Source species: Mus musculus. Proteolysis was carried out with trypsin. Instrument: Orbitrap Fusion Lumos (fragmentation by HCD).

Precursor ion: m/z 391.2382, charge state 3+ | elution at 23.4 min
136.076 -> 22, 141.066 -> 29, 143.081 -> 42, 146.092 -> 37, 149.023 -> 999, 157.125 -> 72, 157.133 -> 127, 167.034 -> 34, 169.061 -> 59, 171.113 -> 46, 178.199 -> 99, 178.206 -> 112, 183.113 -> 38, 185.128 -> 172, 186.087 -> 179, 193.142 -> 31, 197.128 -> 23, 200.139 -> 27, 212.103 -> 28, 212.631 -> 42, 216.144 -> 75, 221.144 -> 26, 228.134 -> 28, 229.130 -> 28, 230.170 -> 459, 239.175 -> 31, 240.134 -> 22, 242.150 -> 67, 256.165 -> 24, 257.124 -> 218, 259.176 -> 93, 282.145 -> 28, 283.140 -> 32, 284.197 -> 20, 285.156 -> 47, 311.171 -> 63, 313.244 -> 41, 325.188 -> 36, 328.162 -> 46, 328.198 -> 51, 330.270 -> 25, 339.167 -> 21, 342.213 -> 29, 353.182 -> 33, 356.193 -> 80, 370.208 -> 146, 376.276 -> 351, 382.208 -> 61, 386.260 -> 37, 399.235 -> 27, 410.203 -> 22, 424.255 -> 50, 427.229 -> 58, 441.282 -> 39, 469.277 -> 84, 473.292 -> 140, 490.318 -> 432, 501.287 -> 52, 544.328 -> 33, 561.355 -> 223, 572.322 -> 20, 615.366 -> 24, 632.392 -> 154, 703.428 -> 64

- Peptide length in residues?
  It has 10 residues.

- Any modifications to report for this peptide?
  Yes, the peptide is modified: a TMT 6/10/11-plex tag on K10.

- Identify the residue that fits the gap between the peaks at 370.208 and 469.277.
  The difference is 99.069, which corresponds to valine (V), residue mass 99.068.

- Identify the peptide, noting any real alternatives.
  IAGQVAAANK[+229.1629]
ID confidence: 99%

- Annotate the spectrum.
  157.133 a_2; 185.128 b_2; 230.170 whole tag; 242.150 b_3; 257.124 AGQ internal; 285.156 GQV internal; 328.162 AAAN internal; 342.213 a_4; 353.182 b_4-NH3; 356.193 AGQV internal; 370.208 b_4; 376.276 y_1; 441.282 a_5; 469.277 b_5; 473.292 y_2-NH3; 490.318 y_2; 544.328 y_3-NH3; 561.355 y_3; 615.366 y_4-NH3; 632.392 y_4; 703.428 y_5

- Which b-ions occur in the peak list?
  b2, b3, b4 and b5.